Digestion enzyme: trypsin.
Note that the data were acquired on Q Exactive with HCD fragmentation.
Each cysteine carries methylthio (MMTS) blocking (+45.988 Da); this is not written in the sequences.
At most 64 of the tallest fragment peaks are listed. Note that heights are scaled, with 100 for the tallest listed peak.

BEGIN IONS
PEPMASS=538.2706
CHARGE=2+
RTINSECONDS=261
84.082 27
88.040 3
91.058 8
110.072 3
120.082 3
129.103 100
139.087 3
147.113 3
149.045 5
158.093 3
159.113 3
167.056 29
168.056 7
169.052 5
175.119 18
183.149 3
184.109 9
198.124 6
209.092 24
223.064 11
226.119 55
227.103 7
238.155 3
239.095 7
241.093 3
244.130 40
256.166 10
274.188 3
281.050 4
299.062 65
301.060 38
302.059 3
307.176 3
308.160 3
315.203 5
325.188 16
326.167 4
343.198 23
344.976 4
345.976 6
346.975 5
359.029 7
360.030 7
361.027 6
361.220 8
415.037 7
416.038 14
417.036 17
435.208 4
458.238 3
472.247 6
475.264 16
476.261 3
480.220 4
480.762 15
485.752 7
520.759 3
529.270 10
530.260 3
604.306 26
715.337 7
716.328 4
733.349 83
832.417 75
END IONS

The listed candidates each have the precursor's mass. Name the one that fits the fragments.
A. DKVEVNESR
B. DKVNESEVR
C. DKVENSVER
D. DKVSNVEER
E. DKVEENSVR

DKVEENSVR, choice E.

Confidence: 99%
Fragment assignments:
84.082,imm. K-NH3
88.040,a1
158.093,y1-NH3
175.119,y1
226.119,b2-H2O
227.103,b2-NH3
244.130,b2
274.188,y2
315.203,a3
325.188,b3-H2O
343.198,b3
361.220,y3
458.238,y4-NH3
475.264,y4
480.762,y8++
529.270,prec-H2O++
604.306,y5
716.328,y6-NH3
733.349,y6
832.417,y7